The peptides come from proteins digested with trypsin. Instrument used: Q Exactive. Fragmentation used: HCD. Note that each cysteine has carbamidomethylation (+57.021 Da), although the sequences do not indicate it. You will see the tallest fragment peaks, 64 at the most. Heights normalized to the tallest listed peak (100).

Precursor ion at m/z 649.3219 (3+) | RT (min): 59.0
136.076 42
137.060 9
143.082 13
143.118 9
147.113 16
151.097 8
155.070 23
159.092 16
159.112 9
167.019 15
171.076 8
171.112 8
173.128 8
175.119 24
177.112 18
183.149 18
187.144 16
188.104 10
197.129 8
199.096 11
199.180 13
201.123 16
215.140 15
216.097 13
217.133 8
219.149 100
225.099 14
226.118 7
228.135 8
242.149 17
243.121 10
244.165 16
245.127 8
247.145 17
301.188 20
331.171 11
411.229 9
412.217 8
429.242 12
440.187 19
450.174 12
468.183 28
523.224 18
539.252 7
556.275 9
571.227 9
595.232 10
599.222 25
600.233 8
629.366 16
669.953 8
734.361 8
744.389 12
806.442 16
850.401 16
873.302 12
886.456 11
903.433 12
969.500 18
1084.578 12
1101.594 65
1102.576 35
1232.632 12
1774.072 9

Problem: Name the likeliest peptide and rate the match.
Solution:
1. FVGGESHMPFIDTVQGPK (prob. 99%)

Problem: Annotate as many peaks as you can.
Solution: [(147.113, "y1"), (151.097, "y3²⁺"), (219.149, "a2"), (244.165, "y2"), (247.145, "b2"), (301.188, "y3"), (412.217, "y4-NH3"), (429.242, "y4"), (629.366, "y6"), (744.389, "y7"), (850.401, "y16²⁺"), (1084.578, "y10-NH3"), (1101.594, "y10"), (1232.632, "y11")]

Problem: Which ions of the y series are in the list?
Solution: y1, y2, y3, y4, y6, y7, y10, y11 and y16.

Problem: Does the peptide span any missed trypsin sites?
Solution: Zero missed sites.